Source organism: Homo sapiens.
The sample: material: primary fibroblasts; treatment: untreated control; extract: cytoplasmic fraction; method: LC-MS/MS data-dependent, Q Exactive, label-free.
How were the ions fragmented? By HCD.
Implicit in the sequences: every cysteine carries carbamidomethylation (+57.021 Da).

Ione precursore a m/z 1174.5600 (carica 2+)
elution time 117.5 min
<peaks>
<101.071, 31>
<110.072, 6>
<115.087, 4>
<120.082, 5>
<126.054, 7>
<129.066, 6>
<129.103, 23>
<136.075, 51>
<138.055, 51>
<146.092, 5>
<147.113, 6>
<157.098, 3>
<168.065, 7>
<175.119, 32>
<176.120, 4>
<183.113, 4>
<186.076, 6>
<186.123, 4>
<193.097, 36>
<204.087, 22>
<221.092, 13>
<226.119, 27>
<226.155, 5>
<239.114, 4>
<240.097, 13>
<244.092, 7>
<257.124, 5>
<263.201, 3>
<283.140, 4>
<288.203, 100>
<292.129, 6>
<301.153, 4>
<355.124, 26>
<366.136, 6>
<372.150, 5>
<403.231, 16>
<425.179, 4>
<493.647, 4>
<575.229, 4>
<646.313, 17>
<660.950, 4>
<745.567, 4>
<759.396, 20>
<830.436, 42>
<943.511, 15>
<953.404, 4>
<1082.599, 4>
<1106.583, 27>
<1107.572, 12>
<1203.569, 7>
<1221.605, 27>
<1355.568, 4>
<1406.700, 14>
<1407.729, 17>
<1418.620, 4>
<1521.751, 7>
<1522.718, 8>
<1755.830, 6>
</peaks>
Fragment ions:
y1 +R 175.119
y2 +L 288.203
y3 +D 403.231
y5 +NE 646.313
y6 +L 759.396
y7 +A 830.436
y8 +I 943.511
y9 +Y 1106.583
y10 +D 1221.605
y13 +DGK 1521.751
y15 +AY 1755.830
int GK 186.123
int DQ 244.092
imm(Q) 101.071
imm(H) 110.072
imm(Y) 136.075
y1 13C 176.120
Putative peptide: (ac)-GHDQLAYDGKDYIALNEDLR
Certainty: 99%
Formula: C102H154N28O36